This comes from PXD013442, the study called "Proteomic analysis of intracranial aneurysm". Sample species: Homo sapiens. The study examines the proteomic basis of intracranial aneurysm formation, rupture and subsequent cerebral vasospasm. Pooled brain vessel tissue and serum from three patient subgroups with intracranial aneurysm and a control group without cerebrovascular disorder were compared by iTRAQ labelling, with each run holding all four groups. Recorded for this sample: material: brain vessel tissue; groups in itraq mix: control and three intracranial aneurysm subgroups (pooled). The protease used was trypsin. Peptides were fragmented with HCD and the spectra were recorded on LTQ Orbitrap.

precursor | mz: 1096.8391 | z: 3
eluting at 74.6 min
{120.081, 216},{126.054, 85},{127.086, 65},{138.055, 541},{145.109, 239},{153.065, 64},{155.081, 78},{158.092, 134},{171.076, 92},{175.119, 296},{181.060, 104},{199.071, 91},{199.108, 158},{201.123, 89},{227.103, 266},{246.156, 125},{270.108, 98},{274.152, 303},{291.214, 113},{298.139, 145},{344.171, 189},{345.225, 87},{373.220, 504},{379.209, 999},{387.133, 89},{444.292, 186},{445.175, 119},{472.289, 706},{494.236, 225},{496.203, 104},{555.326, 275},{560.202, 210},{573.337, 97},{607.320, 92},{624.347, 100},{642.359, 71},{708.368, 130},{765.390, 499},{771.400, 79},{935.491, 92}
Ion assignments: 175.119 y1+, 379.209 y3+, 494.236 y4+, 607.320 y5+, 708.368 y6+, 765.390 y7+, 935.491 y9+, 274.152 b1+, 373.220 b2+, 472.289 b3+, 573.337 b4+, 158.092 y1-NH3+, 555.326 b4-H2O+, 642.359 b5-H2O+, 771.400 b6-H2O+, 246.156 a1+, 345.225 a2+, 444.292 a3+, 199.108 int PE-CO, 201.123 int VT, 227.103 int PE, 298.139 int PEA, 387.133 int C[Carbamidomethyl]PE, 445.175 int PEAM[Oxidation], 560.202 int PEAM[Oxidation]D, 120.081 imm F, 145.109 tag ion
Best candidate: [iTRAQ4plex]-EVVTSEDGSDC[Carbamidomethyl]PEAM[Oxidation]DLGTLSGIGTLDGFR (confidence 90%)
Modifications: an iTRAQ 4-plex tag on the N-terminus, carbamidomethylation on C11 and oxidation on M15
Chemical formula: C133[13C]3H218N35[15N]O54S2
Explained intensity: 79%
Bond coverage: 11 of 29